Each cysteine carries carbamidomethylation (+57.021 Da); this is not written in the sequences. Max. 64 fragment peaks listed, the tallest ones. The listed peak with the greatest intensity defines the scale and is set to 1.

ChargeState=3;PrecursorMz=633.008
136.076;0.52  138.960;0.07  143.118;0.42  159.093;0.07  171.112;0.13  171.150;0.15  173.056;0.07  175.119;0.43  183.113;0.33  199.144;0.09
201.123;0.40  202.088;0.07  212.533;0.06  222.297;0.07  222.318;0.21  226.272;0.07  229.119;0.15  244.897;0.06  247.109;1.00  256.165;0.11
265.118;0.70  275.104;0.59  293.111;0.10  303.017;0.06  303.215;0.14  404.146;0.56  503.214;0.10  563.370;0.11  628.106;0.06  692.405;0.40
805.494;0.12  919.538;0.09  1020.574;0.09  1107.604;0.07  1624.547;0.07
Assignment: EYEVVGLSTNIEFLKR - 0.99
Modified residues: none | Elemental formula: C86H137N21O27 | Monoisotopic mass: 1895.9993 Da | Explained intensity: 75% | Source protein: Uncharacterized protein (SMACR_01282, A0A8S8ZXI4) | Taxon: Sordaria macrospora | Order not shown by the fragments: E1-Y2, E3-L7, F13-L14
Peak labels: a2 265.12; b2-H2O 275.10; b3-H2O 404.15; immonium Y 136.08; y1 175.12; internal GL-CO 143.12; y5 692.41; internal LS 201.12; internal LS-H2O 183.11; internal VV-CO 171.15; internal EV 229.12; y2 303.22; internal GL 171.11; y6 805.49; y4 563.37; internal VVG 256.17; b4-H2O 503.21; b2 293.11; y8 1020.57; y7 919.54; internal VV 199.14; y9 1107.60

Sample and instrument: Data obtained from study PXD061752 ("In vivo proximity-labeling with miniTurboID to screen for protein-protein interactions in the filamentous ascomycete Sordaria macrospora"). Sampled organism(s): Sordaria macrospora. Recorded for this sample: material: mycelium, biotin affinity-enriched proteins; medium: Biomalt maize medium. The sample was digested using trypsin. MS instrument: Q Exactive HF. Charge deconvolution was applied to those fragments whose charge was readable.